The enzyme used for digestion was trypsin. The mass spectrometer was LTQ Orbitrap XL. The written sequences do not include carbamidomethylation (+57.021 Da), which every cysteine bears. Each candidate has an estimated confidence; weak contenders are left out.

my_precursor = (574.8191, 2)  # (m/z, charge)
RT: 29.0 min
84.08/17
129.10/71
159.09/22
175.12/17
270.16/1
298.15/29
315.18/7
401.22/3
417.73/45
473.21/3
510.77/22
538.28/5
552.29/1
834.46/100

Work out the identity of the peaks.
175.12  y1 +R
401.22  y3 +PE
538.28  y4 +H
834.46  y7 +PAK
417.73  y7 2+
510.77  y8 2+ +W
315.18  b2 +KW
298.15  b2-NH3
84.08  immonium K-NH3
159.09  immonium W

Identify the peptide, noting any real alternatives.
KWPAKHPER
Probability: 0.99

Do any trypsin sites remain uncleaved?
2 skipped, after K1 and K5.

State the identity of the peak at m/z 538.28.
Peak m/z 538.28 -> y4: the last 4 residues (HPER), charge 1+.